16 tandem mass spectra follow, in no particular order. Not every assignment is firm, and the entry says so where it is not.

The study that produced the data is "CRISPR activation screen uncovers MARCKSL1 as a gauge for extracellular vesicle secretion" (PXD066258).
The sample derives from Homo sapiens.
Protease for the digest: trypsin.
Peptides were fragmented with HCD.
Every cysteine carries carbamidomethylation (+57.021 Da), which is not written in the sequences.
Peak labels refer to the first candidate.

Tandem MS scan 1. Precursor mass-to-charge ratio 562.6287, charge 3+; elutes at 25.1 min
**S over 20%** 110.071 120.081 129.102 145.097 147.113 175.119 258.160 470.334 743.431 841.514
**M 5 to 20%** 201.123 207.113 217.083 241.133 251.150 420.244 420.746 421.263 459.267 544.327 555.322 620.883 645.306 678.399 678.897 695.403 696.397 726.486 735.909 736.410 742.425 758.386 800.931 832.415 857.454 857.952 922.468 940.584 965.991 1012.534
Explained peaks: none made
Putative IDs: none found

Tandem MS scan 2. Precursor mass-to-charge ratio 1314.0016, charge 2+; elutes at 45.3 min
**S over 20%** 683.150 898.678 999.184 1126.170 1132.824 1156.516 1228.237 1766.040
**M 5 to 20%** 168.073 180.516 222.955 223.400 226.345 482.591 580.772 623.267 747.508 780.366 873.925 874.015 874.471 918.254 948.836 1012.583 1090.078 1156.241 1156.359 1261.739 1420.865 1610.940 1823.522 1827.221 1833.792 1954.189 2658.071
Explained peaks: none made
Putative IDs: none found

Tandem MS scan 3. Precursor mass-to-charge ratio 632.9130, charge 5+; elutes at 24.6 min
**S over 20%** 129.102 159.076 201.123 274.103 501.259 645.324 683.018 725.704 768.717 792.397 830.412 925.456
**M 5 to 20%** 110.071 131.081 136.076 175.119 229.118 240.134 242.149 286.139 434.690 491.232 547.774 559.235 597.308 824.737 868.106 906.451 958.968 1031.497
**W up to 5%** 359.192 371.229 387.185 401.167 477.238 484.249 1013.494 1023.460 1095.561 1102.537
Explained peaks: 175.119 y1 +R, 501.259 y9²⁺, 645.324 y17³⁺, 683.018 y18³⁺ +L, 725.704 y19³⁺ +Q, 768.717 y20³⁺ +E, 792.397 y21³⁺ +A, 830.412 y22³⁺ +N, 868.106 y23³⁺ +I, 906.451 y24³⁺ +D, 925.456 y25³⁺ +G, 159.076 b2 +TG, 274.103 b3 +D, 387.185 b4 +L, 559.235 b6 +GD, 958.968 b18²⁺, 131.081 a2, 359.192 a4, 201.123 DL-CO internal, 229.118 DL internal, 242.149 QL internal, 286.139 GDL internal, 401.167 DLGD internal, 110.071 immonium H
Putative IDs:
  TGDLGDINAEQLPGREHLNEPGTREGQTR [98%]

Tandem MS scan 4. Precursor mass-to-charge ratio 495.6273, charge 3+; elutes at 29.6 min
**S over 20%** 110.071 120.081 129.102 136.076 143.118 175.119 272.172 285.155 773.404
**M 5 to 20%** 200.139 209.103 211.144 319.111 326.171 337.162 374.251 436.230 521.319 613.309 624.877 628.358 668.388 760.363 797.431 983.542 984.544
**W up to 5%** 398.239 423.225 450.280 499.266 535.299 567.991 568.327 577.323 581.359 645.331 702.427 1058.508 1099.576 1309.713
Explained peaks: none made
Putative IDs: unassigned

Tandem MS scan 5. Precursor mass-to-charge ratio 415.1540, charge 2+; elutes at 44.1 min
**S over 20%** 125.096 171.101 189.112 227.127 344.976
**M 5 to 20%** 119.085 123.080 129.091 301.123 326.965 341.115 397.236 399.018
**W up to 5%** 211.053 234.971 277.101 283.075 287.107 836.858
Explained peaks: none made
Putative IDs: unassigned

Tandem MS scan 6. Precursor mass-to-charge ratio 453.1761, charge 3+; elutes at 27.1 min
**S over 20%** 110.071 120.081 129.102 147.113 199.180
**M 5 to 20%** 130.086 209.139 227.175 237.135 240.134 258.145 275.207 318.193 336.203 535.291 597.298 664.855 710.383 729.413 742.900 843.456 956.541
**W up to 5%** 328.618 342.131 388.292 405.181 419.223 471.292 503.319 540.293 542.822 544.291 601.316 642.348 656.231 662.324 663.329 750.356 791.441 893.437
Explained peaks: none made
Putative IDs: unassigned

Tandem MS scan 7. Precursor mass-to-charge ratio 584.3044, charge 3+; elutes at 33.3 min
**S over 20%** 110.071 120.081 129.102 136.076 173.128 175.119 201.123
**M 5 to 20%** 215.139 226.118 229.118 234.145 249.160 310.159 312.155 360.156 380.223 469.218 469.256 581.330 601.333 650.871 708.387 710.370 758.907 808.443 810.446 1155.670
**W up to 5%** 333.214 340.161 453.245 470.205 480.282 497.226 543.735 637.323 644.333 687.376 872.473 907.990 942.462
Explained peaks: none made
Putative IDs: none found

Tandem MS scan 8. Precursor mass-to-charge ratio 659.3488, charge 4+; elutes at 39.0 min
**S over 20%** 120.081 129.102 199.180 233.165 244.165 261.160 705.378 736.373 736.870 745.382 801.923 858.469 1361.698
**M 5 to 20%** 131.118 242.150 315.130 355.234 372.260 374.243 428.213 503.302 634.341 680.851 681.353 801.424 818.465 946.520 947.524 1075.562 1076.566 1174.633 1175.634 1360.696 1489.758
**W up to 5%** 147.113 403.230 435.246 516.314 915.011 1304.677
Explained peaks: none made
Putative IDs: unknown

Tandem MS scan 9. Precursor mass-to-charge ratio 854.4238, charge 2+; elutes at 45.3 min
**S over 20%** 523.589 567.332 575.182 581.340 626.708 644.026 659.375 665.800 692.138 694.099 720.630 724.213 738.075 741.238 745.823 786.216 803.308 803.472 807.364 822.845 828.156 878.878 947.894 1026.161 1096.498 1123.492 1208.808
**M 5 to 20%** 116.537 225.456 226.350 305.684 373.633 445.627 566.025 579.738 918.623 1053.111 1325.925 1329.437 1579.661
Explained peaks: none made
Putative IDs: none found

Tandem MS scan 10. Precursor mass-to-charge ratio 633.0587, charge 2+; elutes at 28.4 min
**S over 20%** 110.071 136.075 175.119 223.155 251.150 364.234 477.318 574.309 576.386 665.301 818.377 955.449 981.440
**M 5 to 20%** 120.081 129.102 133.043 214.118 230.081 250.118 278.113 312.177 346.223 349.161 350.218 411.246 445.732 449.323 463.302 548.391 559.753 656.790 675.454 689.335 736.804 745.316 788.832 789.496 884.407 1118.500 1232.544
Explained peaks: none made
Putative IDs: no peptide assigned

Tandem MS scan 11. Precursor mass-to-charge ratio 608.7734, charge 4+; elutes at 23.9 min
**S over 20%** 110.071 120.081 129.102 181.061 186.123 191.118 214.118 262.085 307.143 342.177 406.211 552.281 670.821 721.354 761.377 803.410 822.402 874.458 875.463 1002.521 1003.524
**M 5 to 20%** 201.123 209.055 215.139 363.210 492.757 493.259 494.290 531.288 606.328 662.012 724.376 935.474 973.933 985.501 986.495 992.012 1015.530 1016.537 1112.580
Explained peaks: none made
Putative IDs: not identified

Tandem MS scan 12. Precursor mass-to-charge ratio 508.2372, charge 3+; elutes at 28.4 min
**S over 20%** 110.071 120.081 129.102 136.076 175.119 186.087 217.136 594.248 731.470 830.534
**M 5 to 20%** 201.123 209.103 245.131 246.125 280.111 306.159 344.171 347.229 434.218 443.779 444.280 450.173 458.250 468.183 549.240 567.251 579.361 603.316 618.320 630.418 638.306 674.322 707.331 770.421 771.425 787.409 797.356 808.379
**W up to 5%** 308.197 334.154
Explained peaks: none made
Putative IDs: no peptide assigned

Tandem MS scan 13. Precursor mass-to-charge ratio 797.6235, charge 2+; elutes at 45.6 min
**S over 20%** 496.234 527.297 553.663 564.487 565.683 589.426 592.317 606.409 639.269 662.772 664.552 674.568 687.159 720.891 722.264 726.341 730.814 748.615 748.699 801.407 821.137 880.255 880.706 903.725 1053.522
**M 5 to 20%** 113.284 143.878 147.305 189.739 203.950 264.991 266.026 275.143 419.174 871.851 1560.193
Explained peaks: none made
Putative IDs: not identified

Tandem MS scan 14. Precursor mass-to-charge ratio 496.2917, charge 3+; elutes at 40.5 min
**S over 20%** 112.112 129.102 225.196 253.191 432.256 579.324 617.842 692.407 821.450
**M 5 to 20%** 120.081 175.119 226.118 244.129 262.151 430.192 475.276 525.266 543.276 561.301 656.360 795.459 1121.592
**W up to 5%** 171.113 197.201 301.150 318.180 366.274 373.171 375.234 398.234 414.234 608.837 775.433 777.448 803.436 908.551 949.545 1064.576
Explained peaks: none made
Putative IDs: unassigned

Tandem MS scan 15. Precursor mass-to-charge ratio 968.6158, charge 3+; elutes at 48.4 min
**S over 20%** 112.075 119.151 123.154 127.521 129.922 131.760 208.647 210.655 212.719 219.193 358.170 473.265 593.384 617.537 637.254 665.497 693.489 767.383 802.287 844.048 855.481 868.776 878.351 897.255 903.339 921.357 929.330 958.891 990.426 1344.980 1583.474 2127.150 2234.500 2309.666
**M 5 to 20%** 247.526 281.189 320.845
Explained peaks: none made
Putative IDs: no reliable match

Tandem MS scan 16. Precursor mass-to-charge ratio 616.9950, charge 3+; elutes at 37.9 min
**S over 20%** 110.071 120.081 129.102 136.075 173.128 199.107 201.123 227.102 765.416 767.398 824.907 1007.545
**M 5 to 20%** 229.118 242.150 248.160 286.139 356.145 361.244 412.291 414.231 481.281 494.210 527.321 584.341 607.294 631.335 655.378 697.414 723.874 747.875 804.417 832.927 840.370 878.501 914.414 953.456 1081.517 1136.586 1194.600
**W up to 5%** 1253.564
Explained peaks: 747.875 y11²⁺, 804.417 y12²⁺ +L, 832.927 y13²⁺ +G, 242.150 b3 +ALG, 412.291 LGLK internal, 110.071 immonium H, 120.081 immonium F
Putative IDs:
  ALGLKCFRM(ox)VHPTFR [50%]